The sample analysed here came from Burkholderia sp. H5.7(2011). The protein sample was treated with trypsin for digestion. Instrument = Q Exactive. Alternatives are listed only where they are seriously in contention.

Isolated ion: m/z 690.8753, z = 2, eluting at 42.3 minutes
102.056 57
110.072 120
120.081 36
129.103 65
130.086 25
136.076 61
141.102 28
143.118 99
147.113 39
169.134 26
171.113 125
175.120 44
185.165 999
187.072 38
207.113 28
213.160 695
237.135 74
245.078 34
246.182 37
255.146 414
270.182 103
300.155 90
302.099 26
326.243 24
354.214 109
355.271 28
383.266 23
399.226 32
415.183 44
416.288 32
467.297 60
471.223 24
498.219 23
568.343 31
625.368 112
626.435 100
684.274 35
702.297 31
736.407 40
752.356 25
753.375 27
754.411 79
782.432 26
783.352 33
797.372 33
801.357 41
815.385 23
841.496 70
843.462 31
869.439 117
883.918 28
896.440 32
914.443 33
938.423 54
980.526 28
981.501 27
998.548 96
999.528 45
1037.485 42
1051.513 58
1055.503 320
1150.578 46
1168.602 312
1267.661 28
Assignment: IVLGEDEGTLVHV (very strong, 99%)
Mods: none | Elemental formula: C61H101N15O21 | Calculated mass: 1379.7296 Da | Matched intensity: 72% | Backbone bonds with an ion: 11 of 12
Peaks accounted for: 255.146 y(2) | 354.214 y(3) | 467.297 y(4) | 568.343 y(5) | 625.368 y(6) | 754.411 y(7) | 869.439 y(8) | 1055.503 y(10) | 1267.661 y(12) | 213.160 b(2) | 326.243 b(3) | 383.266 b(4) | 914.443 b(9) | 237.135 y(2)-H2O | 736.407 y(7)-H2O | 1037.485 y(10)-H2O | 1150.578 y(11)-H2O | 896.440 b(9)-H2O | 185.165 a(2) | 355.271 a(4) | 143.118 internal-LG-CO | 171.113 internal-LG | 187.072 internal-GE | 245.078 internal-ED | 270.182 internal-VLG | 300.155 internal-LGE | 302.099 internal-GED | 399.226 internal-VLGE | 415.183 internal-LGED | 102.056 Imm-E | 110.072 Imm-H